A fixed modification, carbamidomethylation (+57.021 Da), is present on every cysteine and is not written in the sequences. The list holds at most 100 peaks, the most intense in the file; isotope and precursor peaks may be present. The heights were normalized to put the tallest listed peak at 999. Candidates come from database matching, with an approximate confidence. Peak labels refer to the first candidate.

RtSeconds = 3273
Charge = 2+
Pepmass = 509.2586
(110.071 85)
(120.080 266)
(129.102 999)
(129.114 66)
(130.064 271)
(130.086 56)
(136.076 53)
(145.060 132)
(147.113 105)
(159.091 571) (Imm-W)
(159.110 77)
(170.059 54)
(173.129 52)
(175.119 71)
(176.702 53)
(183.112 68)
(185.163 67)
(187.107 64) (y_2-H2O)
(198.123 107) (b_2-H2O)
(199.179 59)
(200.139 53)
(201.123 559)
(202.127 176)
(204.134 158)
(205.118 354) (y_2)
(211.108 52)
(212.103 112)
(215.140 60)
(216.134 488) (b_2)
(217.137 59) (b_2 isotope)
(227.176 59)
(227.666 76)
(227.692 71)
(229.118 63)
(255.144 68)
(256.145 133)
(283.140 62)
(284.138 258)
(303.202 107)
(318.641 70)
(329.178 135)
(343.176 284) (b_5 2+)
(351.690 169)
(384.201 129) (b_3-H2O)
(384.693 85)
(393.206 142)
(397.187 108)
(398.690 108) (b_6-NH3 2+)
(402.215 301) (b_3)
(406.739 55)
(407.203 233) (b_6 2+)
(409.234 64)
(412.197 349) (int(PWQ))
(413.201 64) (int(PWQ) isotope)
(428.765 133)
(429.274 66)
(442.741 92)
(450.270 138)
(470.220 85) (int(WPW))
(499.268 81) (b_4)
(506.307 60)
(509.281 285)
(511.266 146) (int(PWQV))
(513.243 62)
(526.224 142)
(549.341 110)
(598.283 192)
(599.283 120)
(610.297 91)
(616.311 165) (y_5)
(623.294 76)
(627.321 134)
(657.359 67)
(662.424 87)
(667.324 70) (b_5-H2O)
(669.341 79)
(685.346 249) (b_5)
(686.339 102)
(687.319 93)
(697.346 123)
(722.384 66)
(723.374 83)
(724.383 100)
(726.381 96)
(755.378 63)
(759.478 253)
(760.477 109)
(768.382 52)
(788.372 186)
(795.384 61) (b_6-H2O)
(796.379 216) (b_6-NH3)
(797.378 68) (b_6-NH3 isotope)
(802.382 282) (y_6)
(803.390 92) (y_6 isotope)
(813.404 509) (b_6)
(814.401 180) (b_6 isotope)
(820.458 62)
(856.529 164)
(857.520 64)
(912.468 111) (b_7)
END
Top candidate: SKWPWQVS [near certain]
Mods: none | Calculated monoisotopic mass: 1016.5080 Da | Measured neutral mass: 1016.503 Da | Peptide ends: one end was not made by the enzyme

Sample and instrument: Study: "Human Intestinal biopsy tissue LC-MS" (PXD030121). Sample source (organism): Homo sapiens. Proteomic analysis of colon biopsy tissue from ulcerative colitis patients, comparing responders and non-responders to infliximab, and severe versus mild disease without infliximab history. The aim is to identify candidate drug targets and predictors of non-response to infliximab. Sample conditions: material: colon biopsy tissue; clinical group: severe ulcerative colitis; treatment: none (no infliximab history). Cleavage enzyme: trypsin. Instrument = Orbitrap Exploris 480; fragmentation = HCD.